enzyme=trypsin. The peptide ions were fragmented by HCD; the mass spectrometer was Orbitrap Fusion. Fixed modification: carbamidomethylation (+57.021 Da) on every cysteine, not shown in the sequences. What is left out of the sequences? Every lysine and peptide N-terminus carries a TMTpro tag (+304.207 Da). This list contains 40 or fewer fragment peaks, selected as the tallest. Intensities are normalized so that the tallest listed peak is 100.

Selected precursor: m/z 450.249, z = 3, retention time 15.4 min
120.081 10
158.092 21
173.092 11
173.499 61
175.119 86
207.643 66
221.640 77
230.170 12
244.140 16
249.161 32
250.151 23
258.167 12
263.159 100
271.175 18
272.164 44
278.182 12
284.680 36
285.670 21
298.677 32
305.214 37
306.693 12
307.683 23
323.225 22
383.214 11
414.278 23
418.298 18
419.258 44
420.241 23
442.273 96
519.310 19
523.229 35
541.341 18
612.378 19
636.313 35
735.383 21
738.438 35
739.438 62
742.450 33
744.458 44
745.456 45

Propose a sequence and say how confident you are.
* HTAVICTSR (99%)

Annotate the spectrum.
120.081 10 ?
158.092 21 y1-NH3
173.092 11 internal TA
173.499 61 ?
175.119 86 y1
207.643 66 ?
221.640 77 b1 2+
230.170 12 ?
244.140 16 y2-H2O
249.161 32 ?
250.151 23 ?
258.167 12 ?
263.159 100 b2-H2O 2+
271.175 18 ?
272.164 44 b2 2+
278.182 12 ?
284.680 36 ?
285.670 21 ?
298.677 32 b3-H2O 2+
305.214 37 whole tag
306.693 12 ?
307.683 23 b3 2+
323.225 22 ?
383.214 11 ?
414.278 23 a1
418.298 18 ?
419.258 44 ?
420.241 23 ?
442.273 96 b1
519.310 19 ?
523.229 35 y4
541.341 18 ?
612.378 19 ?
636.313 35 y5
735.383 21 y6
738.438 35 ?
739.438 62 ?
742.450 33 ?
744.458 44 ?
745.456 45 ?

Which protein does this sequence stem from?
Trafficking protein particle complex subunit 8 (Trappc8, F1M9W9), residues 1074 to 1082.

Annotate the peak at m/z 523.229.
The m/z 523.229 peak is y4, meaning the last 4 residues (CTSR), charge 1+.

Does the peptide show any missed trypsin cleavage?
The peptide contains none.